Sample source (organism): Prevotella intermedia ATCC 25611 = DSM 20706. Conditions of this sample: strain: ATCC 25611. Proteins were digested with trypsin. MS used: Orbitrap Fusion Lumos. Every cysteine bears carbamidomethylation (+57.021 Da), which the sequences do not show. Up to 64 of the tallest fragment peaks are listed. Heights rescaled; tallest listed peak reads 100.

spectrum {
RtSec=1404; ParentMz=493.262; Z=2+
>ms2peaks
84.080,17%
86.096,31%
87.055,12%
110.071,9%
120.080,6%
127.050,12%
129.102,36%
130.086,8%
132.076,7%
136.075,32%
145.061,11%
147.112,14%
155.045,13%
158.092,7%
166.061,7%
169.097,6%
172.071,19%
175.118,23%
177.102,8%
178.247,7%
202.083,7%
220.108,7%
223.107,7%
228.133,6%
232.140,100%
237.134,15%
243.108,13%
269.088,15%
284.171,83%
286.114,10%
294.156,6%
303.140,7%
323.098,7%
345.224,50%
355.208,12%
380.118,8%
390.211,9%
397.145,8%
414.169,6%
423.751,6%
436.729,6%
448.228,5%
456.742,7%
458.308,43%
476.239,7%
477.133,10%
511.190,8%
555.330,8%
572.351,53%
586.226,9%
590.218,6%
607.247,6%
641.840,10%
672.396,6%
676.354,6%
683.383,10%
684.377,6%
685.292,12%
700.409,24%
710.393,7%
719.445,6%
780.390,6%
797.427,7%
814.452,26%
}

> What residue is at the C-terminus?
That is arginine (R).

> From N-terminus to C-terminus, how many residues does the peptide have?
Its length is 9 residues.

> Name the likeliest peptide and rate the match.
GNNQNLIGR
Chance of being right: 99%

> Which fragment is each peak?
- 86.096: imm. L/I
- 87.055: imm. N
- 155.045: b2-NH3
- 158.092: y1-NH3
- 172.071: b2
- 175.118: y1
- 228.133: internal NL
- 232.140: y2
- 243.108: internal NQ
- 269.088: b3-NH3
- 286.114: b3
- 345.224: y3
- 397.145: b4-NH3
- 414.169: b4
- 458.308: y4
- 511.190: b5-NH3
- 555.330: y5-NH3
- 572.351: y5
- 683.383: y6-NH3
- 700.409: y6
- 797.427: y7-NH3
- 814.452: y7

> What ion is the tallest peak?
m/z 232.140 is assigned as y2, that is, the last 2 residues (GR), charge 1+.

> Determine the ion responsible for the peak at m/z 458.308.
m/z: 458.308 | Ion: y4 | Description: the last 4 residues (LIGR), charge 1+

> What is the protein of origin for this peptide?
Cell envelope biogenesis protein OmpA (CTM62_09110, A0A2D3L8F9), residues 255 to 263 (shared; other genes: 12).

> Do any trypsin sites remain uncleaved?
Zero.